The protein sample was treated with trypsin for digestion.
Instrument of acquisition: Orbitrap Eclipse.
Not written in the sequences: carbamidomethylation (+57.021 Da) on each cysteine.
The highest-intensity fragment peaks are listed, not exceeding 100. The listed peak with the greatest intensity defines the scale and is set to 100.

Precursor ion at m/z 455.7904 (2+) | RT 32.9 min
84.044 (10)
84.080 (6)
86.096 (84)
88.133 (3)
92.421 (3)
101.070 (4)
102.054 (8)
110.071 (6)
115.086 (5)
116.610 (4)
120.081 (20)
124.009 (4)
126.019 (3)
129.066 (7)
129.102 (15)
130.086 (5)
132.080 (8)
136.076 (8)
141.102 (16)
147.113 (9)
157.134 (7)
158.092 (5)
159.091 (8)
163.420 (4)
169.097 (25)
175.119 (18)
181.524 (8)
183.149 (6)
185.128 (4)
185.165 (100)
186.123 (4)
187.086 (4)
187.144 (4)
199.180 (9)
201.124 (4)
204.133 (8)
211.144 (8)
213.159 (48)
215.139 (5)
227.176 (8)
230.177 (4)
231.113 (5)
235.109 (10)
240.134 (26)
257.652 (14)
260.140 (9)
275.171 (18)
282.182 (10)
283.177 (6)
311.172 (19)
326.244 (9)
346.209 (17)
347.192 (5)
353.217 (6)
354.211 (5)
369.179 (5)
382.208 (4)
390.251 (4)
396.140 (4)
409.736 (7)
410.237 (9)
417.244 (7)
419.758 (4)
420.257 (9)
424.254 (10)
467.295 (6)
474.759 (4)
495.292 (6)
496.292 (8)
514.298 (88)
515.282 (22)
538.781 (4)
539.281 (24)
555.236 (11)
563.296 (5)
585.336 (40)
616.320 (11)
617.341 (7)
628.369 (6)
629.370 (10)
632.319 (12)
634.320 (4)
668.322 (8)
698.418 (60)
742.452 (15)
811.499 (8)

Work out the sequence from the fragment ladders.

Charge 2+ and m/z 455.7904 put the neutral mass of the precursor at 909.566 Da.

The y series is read from the C-terminus and starts from water plus a proton (19.018):
y1 147.113: +128.095 = K
y2 204.133: +57.020 = G
y3 275.171: +71.038 = A
y4 346.209: +71.038 = A
y5 417.244: +71.035 = A
y6 514.298: +97.054 = P
y7 585.336: +71.038 = A
y8 698.418: +113.082 = L/I
y9 811.499: +113.081 = L/I
Gap between the last y ion and the whole peptide (MH+): 99.07 = V

b series (read from the N-terminus; start 1.007, a proton):
b2 213.159: +212.152 = perhaps L/I + V (order unknown)
b3 326.244: +113.085 = L/I

Answer: the peptide is VLLAPAAAGK, with calculated mass 909.565 Da. These steps cannot tell L from I.

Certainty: confident
Ion assignments: 84.080 (imm K-NH3), 86.096 (imm L/I), 101.070 (int(AG-CO)), 129.066 (int(AG)), 129.102 (y1-H2O), 130.086 (y1-NH3), 147.113 (y1), 157.134 (int(LA-CO)), 185.128 (int(LA)), 185.165 (a2), 186.123 (y2-H2O), 199.180 (int(LL-CO)), 204.133 (y2), 213.159 (b2), 227.176 (int(LL)), 240.134 (int(APA)), 257.652 (y6(2+)), 275.171 (y3), 311.172 (int(APAA)), 326.244 (b3), 346.209 (y4), 353.217 (int(LAPA)), 417.244 (y5), 514.298 (y6), 585.336 (y7), 698.418 (y8), 811.499 (y9)
Likely also present: APLLPAAEK, charge 2, m/z 455.27; its peaks: 169.097 (b2), 282.182 (b3), 347.192 (y3), 515.282 (y5), 628.369 (y6)